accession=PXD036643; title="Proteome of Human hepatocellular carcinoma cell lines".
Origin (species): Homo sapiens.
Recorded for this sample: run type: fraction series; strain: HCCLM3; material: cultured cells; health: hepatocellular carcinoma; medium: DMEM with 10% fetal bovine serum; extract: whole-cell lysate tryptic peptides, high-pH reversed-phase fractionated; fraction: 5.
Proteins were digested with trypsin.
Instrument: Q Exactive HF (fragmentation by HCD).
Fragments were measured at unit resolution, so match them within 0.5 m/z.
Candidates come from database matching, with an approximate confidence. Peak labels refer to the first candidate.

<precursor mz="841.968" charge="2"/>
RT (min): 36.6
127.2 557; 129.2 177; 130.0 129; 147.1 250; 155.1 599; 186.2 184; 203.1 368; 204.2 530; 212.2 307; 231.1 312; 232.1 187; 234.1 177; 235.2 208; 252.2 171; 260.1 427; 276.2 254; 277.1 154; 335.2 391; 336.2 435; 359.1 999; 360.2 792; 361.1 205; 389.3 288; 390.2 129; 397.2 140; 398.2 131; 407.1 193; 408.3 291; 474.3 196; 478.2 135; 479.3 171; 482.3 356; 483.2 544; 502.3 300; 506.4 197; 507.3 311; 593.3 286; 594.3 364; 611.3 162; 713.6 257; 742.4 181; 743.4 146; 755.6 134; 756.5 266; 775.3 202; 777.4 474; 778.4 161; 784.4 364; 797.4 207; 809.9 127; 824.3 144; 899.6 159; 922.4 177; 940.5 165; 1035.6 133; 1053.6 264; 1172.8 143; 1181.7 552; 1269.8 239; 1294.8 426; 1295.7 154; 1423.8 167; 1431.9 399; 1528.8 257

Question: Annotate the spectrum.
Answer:
147.1	y1 +K
260.1	y2 +L
784.4	y7
940.5	y8 +R
1053.6	y9 +I
1181.7	y10 +Q
1294.8	y11 +L
1431.9	y12 +H
1528.8	y13 +P
155.1	b2 +GP
252.2	b3 +P
389.3	b4 +H
502.3	b5 +L
899.6	b8 +QIR
1423.8	b13
129.2	y1-H2O
1035.6	y9-H2O
234.1	b3-H2O
235.2	b3-NH3
127.2	a2
474.3	a5
1295.7	y11 13C

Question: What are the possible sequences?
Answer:
#1 GPPHLQIRPPSQDLK - 99%

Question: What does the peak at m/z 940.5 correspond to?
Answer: Ion: y8. m/z: 940.5. Corresponds to the last 8 residues (RPPSQDLK), charge 1+.

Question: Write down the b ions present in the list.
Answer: b2, b3, b4, b5, b8 and b13.